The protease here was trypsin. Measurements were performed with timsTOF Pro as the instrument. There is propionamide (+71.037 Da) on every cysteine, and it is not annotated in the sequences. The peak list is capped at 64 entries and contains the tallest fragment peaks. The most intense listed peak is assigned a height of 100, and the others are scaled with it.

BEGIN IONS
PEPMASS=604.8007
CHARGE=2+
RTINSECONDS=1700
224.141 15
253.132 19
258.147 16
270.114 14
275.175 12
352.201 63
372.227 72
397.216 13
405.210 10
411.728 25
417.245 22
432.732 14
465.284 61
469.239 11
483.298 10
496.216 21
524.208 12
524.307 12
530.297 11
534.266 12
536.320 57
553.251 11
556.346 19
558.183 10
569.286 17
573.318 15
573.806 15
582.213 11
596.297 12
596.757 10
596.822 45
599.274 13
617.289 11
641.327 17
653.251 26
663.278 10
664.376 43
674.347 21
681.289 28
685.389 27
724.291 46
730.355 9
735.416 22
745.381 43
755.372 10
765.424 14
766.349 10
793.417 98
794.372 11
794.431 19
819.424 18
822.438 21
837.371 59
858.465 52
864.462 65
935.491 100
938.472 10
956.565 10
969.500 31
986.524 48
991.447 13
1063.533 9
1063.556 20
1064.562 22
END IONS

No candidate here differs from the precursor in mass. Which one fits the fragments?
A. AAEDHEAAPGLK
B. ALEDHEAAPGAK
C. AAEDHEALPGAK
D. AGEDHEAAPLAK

Answer: C

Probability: 99%
Annotation:
mz,ion
258.147,y3-NH3+
275.175,y3+
372.227,y4+
411.728,y8++
469.239,y9++
496.216,a5+
524.208,b5+
556.346,y6+
569.286,y11++
596.297,precursor-NH3++
653.251,b6+
685.389,y7+
724.291,b7+
822.438,y8+
837.371,b8+
991.447,b10+